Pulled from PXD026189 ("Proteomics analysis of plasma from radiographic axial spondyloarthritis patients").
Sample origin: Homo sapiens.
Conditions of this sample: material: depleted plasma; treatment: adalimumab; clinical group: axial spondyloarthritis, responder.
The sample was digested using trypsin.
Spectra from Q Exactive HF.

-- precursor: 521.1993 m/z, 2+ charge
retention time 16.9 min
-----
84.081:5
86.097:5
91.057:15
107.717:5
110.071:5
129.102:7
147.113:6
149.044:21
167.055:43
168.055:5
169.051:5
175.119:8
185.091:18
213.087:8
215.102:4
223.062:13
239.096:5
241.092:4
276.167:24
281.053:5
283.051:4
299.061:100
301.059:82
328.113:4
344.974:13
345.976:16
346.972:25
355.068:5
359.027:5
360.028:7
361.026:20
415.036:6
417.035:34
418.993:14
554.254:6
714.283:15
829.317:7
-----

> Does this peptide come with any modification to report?
Yes, record carbamidomethylation on C4.

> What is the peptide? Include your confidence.
DPDC[+57.0215]YDTR
Conf.: 99%

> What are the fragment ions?
175.119	y_1
185.091	a_2
213.087	b_2
276.167	y_2
328.113	b_3
554.254	y_4
714.283	y_5
829.317	y_6

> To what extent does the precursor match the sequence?
The m/z should be 521.2007 in theory, so the error is -2.8 ppm.

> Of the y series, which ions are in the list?
y1, y2, y4, y5 and y6.

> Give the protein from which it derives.
Vitamin D-binding protein (GC, P02774), residues 80 to 87.

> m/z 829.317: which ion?
Ion: y_6. m/z: 829.317. Corresponds to the last 6 residues (DCYDTR), charge 1+.